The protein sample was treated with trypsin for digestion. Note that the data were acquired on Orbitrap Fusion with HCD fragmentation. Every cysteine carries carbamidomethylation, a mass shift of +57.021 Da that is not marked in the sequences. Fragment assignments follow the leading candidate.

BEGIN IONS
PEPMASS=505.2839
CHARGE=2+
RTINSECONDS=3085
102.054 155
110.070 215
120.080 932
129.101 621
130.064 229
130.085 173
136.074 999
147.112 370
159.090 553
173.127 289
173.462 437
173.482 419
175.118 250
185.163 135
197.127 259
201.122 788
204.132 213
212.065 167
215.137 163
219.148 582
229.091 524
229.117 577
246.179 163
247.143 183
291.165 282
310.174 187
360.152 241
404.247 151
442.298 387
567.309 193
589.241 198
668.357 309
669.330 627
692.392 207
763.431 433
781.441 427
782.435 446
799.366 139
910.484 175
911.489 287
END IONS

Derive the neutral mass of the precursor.
Applying (m/z − 1.00728) × 2 yields 1008.553 Da.

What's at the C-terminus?
K, lysine.

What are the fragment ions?
147.112,y1 +K
204.132,y2 +G
291.165,y3 +S
404.247,y4 +L
567.309,y5 +Y
668.357,y6 +T
781.441,y7 +I
910.484,y8 +E
229.117,b2 +VE
129.101,y1-H2O
130.085,y1-NH3
763.431,y7-H2O
201.122,a2
102.054,immonium E
136.074,immonium Y

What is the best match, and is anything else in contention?
  VEITYLSGK (99%)